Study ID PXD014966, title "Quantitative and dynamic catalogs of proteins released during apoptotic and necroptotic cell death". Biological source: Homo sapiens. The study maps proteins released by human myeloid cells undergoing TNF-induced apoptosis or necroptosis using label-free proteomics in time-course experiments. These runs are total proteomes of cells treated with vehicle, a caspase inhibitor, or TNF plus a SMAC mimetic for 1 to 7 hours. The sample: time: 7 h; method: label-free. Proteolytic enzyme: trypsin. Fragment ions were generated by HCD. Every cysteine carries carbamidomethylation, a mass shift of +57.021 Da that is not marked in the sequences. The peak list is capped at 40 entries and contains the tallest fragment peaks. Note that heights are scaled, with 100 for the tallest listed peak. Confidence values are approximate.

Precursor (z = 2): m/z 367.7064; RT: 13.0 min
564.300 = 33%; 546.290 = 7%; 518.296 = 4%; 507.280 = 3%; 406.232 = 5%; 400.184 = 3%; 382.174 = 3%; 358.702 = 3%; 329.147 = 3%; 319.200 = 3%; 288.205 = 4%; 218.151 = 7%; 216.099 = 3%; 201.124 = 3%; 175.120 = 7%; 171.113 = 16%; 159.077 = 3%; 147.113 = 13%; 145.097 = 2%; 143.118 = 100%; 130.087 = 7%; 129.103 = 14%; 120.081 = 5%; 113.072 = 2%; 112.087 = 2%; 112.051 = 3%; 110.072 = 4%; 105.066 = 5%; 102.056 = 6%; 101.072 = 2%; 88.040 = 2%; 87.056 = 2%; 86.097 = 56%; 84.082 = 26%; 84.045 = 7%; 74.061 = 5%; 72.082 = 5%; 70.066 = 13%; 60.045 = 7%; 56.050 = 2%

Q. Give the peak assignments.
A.
60.045,Imm-S
74.061,Imm-T
84.082,Imm-K-NH3
86.097,Imm-L/I
129.103,y1-H2O
130.087,y1-NH3
143.118,a2
147.113,y1
159.077,int GT
171.113,b2
201.124,y2-NH3
218.151,y2
319.200,y3
358.702,precursor-H2O++
406.232,y4
507.280,y5
546.290,y6-H2O
564.300,y6

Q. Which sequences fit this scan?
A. GLGTSTAK (confident, 99%)

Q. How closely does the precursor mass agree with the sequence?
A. Referenced to the computed m/z of 367.7058, the error is +1.7 ppm.

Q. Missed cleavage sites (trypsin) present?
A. No.